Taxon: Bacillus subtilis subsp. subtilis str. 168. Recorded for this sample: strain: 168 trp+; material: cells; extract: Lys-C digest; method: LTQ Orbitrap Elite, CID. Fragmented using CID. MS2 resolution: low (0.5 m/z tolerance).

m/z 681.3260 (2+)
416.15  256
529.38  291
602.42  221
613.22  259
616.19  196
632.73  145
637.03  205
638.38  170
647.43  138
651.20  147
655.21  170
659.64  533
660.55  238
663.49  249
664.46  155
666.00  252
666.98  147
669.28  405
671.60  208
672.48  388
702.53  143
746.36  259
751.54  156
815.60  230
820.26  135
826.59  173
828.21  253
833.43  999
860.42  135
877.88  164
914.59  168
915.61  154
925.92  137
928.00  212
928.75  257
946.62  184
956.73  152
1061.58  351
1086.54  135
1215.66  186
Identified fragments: 746.36 -> y6, 833.43 -> y7 +S, 946.62 -> y8 +I, 1061.58 -> y9 +D, 602.42 -> y11^2 +AA, 416.15 -> b4, 529.38 -> b5 +I, 616.19 -> b6 +S, 860.42 -> b8 +DE, 1086.54 -> b10 +LL, 1215.66 -> b11 +E, 672.48 -> precursor-18^2
Putative peptide: (carb)-DAADISDELLEK
Reliability: 0.85
Molecular formula: C56H92N14O25 | Error: +1.2 ppm | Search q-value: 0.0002 | Organism: Bacillus subtilis | Observed mass: 1360.637 Da | Order not shown by the fragments: D7-E8